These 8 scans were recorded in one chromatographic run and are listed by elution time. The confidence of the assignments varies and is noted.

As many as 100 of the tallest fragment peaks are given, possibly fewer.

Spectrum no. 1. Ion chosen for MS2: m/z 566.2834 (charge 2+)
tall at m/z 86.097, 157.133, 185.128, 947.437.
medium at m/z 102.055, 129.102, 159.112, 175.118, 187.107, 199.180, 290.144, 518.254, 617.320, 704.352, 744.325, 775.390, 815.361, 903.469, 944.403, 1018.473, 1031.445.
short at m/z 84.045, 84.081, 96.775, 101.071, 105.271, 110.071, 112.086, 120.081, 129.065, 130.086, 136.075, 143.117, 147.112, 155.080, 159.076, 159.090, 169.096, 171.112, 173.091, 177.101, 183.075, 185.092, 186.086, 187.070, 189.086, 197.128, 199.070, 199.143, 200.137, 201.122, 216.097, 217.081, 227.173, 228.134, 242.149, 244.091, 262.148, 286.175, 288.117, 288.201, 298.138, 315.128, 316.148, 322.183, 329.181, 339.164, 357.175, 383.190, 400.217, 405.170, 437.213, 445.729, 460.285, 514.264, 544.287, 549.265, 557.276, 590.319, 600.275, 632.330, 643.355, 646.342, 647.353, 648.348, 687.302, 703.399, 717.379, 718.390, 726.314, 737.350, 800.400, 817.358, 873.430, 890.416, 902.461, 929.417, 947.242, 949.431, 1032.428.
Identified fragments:
  86.10 Imm-L/I
  101.07 internal-AG-CO
  112.09 Imm-R-NH3
  129.07 internal-AG
  157.13 a(2)
  159.08 internal-AS
  159.11 internal-SV-CO
  169.10 internal-SV-H2O
  175.12 y(1)
  185.13 b(2)
  187.07 internal-DA
  187.11 internal-SV
  242.15 b(3)
  244.09 internal-AGD
  290.14 y(2)
  315.13 internal-AGDA
  329.18 a(4)
  339.16 b(4)-H2O
  357.18 b(4)
  405.17 y(3)
  518.25 y(4)
  557.28 parent-H2O²⁺
  617.32 y(5)
  704.35 y(6)
  775.39 y(7)
  890.42 y(8)
  947.44 y(9)
  1018.47 y(10)
Rank 1: LAGDASVLDDR (very strong, 99%)

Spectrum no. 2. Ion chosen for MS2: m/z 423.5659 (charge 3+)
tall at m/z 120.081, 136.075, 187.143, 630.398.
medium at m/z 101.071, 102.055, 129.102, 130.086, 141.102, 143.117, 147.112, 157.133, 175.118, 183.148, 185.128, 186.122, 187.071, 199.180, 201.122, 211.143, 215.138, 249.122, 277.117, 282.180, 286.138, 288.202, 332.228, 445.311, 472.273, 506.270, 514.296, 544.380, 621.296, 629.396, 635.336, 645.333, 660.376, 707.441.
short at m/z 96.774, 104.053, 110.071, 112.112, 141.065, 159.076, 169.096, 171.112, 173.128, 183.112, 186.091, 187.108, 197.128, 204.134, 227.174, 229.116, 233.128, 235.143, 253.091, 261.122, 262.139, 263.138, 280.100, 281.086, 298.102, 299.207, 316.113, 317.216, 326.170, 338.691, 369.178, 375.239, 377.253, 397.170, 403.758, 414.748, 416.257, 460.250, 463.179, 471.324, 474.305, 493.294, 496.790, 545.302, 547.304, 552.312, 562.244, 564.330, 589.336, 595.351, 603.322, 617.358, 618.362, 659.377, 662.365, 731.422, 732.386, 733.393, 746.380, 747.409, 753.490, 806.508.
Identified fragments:
  102.06 Imm-E
  120.08 Imm-F
  129.10 y(1)-H2O
  130.09 y(1)-NH3
  136.08 Imm-Y
  147.11 y(1)
  249.12 a(2)
  277.12 b(2)
  286.14 internal-GEV
  298.10 internal-EGE-H2O
  316.11 internal-EGE
  332.23 y(2)
  403.76 y(6)²⁺
  445.31 y(3)
  463.18 b(4)
  496.79 y(8)²⁺
  544.38 y(4)
  562.24 b(5)
  707.44 y(5)
  806.51 y(6)
Rank 1: FEGEVYVLK[Carbamidomethyl]K (moderate, 75%)

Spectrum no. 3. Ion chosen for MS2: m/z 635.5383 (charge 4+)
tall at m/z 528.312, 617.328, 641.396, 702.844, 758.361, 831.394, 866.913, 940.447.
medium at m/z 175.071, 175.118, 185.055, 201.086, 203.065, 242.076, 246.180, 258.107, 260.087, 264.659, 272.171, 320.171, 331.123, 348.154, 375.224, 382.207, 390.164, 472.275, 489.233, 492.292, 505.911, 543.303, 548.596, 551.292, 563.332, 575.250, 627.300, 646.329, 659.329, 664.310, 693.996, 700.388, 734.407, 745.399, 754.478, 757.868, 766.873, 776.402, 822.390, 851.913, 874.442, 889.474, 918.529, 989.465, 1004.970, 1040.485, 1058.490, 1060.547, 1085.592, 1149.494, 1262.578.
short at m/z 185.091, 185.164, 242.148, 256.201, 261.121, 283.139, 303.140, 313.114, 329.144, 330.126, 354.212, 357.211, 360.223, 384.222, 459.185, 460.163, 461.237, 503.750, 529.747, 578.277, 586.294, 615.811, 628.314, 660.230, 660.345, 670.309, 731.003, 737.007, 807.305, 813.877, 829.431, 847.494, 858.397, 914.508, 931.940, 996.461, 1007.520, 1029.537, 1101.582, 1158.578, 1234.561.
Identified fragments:
  175.07 a(2)
  175.12 y(1)
  185.06 b(2)-H2O
  201.09 internal-AE
  203.07 b(2)
  242.08 b(3)-H2O
  242.15 internal-AGL
  258.11 internal-EQ
  260.09 b(3)
  313.11 b(4)-H2O
  329.14 internal-AEQ
  330.13 internal-EAE
  331.12 b(4)
  348.15 internal-AEF
  460.16 b(5)
  492.29 y(4)
  551.29 y(9)²⁺
  563.33 y(5)
  578.28 y(15)³⁺
  615.81 y(10)²⁺
  627.30 y(16)³⁺
  659.33 y(11)²⁺
  670.31 y(17)³⁺
  694.00 y(18)³⁺
  700.39 y(6)
  702.84 y(12)²⁺
  737.01 y(19)³⁺
  757.87 y(13)-H2O²⁺
  758.36 y(13)-NH3²⁺
  766.87 y(13)²⁺
  807.31 b(8)
  822.39 y(14)-H2O²⁺
  829.43 y(7)
  831.39 y(14)²⁺
  858.40 y(15)-NH3²⁺
  866.91 y(15)²⁺
  931.94 y(16)-NH3²⁺
  940.45 y(16)²⁺
  996.46 y(17)-NH3²⁺
  1004.97 y(17)²⁺
  1040.49 y(18)²⁺
  1101.58 y(9)
Rank 1: DSGAEAEFAEQSSESK[Carbamidomethyl]EHAGLFR (moderate, 70%)

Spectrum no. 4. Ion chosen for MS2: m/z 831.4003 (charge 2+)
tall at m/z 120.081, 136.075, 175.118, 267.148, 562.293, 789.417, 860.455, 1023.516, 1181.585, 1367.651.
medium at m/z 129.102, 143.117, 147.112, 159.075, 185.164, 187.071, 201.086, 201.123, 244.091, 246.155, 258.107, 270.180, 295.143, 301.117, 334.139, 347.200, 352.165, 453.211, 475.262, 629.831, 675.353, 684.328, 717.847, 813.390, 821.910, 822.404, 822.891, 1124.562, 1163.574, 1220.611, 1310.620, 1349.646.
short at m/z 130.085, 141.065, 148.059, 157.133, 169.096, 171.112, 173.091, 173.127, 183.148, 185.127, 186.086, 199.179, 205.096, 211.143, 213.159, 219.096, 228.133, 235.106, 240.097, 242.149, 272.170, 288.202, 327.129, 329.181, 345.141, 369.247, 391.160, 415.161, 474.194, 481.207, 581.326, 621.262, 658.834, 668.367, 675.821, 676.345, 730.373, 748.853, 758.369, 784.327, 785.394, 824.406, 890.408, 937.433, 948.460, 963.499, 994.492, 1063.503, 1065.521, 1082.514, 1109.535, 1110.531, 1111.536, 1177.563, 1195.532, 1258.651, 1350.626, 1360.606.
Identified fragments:
  120.08 Imm-F
  136.08 Imm-Y
  141.07 internal-GT-H2O
  159.08 internal-GT
  173.09 internal-TA
  173.13 internal-LS-CO
  175.12 y(1)
  186.09 internal-AN
  187.07 internal-GE
  201.12 internal-LS
  205.10 internal-FG
  228.13 internal-NL
  235.11 internal-YA
  244.09 internal-GEG
  246.16 y(2)
  267.15 a(2)
  295.14 b(2)
  329.18 internal-LSQ
  334.14 internal-FGE
  345.14 internal-GEGT
  347.20 y(3)
  352.17 b(3)
  391.16 internal-FGEG
  453.21 a(4)
  475.26 y(4)
  481.21 b(4)
  562.29 y(5)
  621.26 b(6)-H2O
  675.82 y(13)-NH3²⁺
  684.33 y(13)²⁺
  748.85 y(14)-H2O²⁺
  784.33 b(7)-H2O
  789.42 y(7)
  860.46 y(8)
  1023.52 y(9)
  1124.56 y(10)
  1163.57 y(11)-H2O
  1181.59 y(11)
  1310.62 y(12)
  1349.65 y(13)-H2O
  1350.63 y(13)-NH3
  1367.65 y(13)
Rank 1: FFGEGTYANLSQTAR (very strong, 99%)

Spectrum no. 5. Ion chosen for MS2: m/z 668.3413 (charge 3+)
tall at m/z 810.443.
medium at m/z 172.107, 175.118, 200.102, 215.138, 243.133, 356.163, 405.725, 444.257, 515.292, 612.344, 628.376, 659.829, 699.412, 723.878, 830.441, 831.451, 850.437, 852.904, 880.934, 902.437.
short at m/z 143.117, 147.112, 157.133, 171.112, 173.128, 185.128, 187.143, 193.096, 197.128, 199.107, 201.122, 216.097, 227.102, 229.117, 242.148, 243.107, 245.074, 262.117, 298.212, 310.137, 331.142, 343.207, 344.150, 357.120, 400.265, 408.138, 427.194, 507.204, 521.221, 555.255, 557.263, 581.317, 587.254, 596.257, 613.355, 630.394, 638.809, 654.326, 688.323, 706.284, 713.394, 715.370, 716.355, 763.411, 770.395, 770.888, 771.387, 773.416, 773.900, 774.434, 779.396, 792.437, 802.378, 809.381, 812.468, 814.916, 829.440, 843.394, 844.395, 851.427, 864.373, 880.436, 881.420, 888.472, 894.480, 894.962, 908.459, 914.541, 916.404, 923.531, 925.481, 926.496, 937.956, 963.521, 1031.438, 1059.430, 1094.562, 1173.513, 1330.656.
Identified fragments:
  172.11 y(3)²⁺
  175.12 y(1)
  216.10 b(2)
  298.21 internal-LAL
  343.21 y(3)
  344.15 b(3)
  444.26 y(4)
  515.29 y(5)
  557.26 b(5)
  581.32 y(11)²⁺
  628.38 y(6)
  699.41 y(7)
  715.37 y(14)-NH3²⁺
  723.88 y(14)²⁺
  773.42 y(15)²⁺
  830.44 y(16)²⁺
  894.48 y(17)²⁺
  1173.51 b(11)-H2O
Rank 1: TNQNVGLDPETLALATPAR + a sodium ion in place of a proton (+21.982 Da) (site open) (strong, 90%)

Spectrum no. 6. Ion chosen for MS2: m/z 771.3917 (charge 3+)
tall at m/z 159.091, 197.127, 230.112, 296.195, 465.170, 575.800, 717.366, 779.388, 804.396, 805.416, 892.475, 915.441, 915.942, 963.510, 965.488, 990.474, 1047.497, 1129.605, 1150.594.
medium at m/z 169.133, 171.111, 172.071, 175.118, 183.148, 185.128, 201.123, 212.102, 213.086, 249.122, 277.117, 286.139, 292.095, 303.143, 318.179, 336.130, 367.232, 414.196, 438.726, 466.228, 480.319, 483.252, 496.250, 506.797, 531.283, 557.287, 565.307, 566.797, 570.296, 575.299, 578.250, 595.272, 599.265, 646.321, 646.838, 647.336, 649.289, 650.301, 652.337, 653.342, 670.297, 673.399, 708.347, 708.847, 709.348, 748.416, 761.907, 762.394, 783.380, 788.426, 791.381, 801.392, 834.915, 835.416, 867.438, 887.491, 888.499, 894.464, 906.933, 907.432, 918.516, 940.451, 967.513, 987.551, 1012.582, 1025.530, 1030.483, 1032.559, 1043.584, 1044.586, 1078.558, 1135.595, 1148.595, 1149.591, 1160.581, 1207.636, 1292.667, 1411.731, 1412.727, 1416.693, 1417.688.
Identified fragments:
  175.12 y(1)
  292.10 b(3)
  565.31 y(10)²⁺
  646.32 b(6)
  646.84 y(11)²⁺
  647.34 y(11)²⁺ M+1
  748.42 y(6)
  918.52 y(8)
  1032.56 y(9)
  1129.61 y(10)
  1292.67 y(11)
Rank 1: GSM[Oxidation]IQIGDTVYPNLGFNALQR at M+2 (strong, 90%)

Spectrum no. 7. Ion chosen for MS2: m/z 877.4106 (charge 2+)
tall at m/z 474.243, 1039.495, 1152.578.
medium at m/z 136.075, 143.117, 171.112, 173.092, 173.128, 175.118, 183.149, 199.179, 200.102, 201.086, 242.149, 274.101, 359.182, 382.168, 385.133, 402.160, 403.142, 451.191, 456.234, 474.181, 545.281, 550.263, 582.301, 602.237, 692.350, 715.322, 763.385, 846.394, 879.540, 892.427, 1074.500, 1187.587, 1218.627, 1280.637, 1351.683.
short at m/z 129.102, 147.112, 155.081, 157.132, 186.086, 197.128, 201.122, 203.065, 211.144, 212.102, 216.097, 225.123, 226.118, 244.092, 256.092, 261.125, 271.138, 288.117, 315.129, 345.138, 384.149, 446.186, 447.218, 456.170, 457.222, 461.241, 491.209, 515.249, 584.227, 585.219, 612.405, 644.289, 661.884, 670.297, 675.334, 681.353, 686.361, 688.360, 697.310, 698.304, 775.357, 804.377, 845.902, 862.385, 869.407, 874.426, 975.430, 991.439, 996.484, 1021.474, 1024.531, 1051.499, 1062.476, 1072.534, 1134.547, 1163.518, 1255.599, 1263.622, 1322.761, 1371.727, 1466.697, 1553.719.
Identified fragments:
  173.09 a(2)
  175.12 y(1)
  200.10 internal-AQ
  201.09 b(2)
  203.07 internal-SD
  242.15 internal-QI
  256.09 internal-SDA-H2O
  274.10 internal-SDA
  288.12 b(3)
  315.13 internal-DAQ
  359.18 y(2)-H2O
  385.13 b(4)-H2O
  402.16 internal-SDAQ
  403.14 b(4)
  446.19 a(5)
  456.17 b(5)-H2O
  456.23 y(3)-H2O
  457.22 y(3)-NH3
  474.18 b(5)
  474.24 y(3)
  545.28 y(4)
  584.23 b(6)-H2O
  602.24 b(6)
  692.35 y(5)
  697.31 b(7)-H2O
  715.32 b(7)
  763.39 y(6)
  862.39 b(8)
  892.43 y(7)
  991.44 b(9)
  1021.47 y(8)-H2O
  1039.50 y(8)
  1062.48 b(10)
  1152.58 y(9)
  1280.64 y(10)
  1351.68 y(11)
  1466.70 y(12)
  1553.72 y(13)
Rank 1: AESDAQIFEAFAPW[Oxidation]R (moderate, 70%)

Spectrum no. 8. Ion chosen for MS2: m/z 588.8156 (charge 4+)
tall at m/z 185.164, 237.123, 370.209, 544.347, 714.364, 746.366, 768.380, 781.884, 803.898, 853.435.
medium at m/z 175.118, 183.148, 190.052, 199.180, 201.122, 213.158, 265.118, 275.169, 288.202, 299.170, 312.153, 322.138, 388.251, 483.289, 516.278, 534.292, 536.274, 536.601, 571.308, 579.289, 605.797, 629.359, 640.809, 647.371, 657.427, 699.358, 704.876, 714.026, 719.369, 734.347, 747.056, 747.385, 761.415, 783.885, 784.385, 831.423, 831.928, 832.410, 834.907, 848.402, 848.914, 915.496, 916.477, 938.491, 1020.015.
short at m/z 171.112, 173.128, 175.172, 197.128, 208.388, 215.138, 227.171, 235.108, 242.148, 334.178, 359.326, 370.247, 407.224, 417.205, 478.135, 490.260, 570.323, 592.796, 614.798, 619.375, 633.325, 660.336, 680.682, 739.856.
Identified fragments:
  185.16 a(2)
  201.12 y(2)-NH3
  213.16 b(2)
  242.15 internal-IGA
  275.17 y(3)
  322.14 internal-TYG
  388.25 y(4)
  516.28 b(5)-H2O
  534.29 b(5)
  544.35 y(6)
  619.38 a(6)
  629.36 b(6)-H2O
  647.37 b(6)
  657.43 y(7)
  768.38 y(15)²⁺
  803.90 y(16)²⁺
  853.44 y(17)²⁺
  915.50 y(9)
  938.49 y(19)²⁺
  1020.02 y(20)²⁺
Rank 1: LVTYGIVAGDVTPIEEIGVIGAK + a potassium ion in place of a proton (+37.956 Da) (site open) (strong, 90%)

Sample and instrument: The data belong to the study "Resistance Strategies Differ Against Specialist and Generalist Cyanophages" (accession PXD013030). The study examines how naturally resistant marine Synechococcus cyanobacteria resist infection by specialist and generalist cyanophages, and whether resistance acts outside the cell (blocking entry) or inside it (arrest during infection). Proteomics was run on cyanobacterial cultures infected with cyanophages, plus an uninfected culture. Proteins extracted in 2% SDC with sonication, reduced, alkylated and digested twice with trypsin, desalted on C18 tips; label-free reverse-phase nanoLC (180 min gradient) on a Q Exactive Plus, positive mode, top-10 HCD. Experimental condition: organism: Synechococcus; treatment: cyanophage infection. Proteolytic enzyme: trypsin. Dissociation method: HCD.